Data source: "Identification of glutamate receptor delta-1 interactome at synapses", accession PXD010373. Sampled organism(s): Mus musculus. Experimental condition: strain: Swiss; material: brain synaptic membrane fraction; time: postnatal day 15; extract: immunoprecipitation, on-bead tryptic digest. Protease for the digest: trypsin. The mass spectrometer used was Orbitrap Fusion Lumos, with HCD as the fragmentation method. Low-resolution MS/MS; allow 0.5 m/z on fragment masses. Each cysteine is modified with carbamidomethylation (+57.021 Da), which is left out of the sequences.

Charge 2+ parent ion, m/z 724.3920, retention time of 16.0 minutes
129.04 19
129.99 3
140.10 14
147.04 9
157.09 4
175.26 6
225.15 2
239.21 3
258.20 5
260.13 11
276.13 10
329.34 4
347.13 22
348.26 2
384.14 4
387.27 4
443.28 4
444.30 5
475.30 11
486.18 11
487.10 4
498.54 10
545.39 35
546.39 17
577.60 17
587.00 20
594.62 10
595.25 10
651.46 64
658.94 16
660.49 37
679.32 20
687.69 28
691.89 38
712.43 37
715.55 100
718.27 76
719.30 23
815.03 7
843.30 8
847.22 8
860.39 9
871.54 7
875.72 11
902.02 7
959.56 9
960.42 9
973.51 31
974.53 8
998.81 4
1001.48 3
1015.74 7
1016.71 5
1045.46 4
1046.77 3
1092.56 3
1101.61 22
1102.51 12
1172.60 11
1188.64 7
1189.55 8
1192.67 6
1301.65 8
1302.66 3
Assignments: y1-H2O+ 129.04, y1+ 147.04, b2-NH3+ 239.21, y2-H2O+ 258.20, y2+ 276.13, y3+ 347.13, y4+ 475.30, b4+ 486.18, b4+ isotope 487.10, a5+ 545.39, b11++ 587.00, b12++ 651.46, b6+ 660.49, parent-H2O++ 715.55, b8-NH3+ 843.30, b8+ 860.39, y8+ 875.72, b9+ 973.51, b9+ isotope 974.53, b10+ 1101.61, b10+ isotope 1102.51, b11+ 1172.60, y11+ 1192.67, b12+ 1301.65, b12+ isotope 1302.66
Top hit: VRTESSEALKAEK - high
Mods: none | Formula: C60H106N18O23 | Theoretical neutral mass: 1446.7678 Da | Source protein: Microtubule-associated protein 1A (Map1a, Q9QYR6) | Location: 380-392 | Protein's organism: Mus musculus | Residues the ladder does not order: V1-R2, T3-E4, E7-A8